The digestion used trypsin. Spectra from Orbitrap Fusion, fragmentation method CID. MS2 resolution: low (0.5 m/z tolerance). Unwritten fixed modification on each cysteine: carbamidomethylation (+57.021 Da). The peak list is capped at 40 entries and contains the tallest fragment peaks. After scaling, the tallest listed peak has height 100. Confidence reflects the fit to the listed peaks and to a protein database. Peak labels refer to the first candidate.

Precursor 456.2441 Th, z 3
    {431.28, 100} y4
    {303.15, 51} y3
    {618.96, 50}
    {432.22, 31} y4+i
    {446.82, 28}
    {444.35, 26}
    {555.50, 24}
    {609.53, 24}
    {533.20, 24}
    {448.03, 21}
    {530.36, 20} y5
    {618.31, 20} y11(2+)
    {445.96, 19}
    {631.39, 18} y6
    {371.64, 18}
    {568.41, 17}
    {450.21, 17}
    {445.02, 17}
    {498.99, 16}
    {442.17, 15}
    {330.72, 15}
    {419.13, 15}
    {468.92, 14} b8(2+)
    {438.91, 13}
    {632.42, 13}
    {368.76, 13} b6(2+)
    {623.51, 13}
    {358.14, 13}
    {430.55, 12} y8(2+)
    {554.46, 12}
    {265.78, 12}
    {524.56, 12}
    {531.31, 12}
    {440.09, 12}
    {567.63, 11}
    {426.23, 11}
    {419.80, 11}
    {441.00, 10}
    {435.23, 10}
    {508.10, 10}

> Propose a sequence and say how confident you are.
MTKFPMTVQGAR, probability 0.99

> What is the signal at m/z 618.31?
m/z 618.31 is identified as y11(2+), representing the last 11 residues (TKFPMTVQGAR), charge 2+.

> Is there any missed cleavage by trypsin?
1 in total, after K3.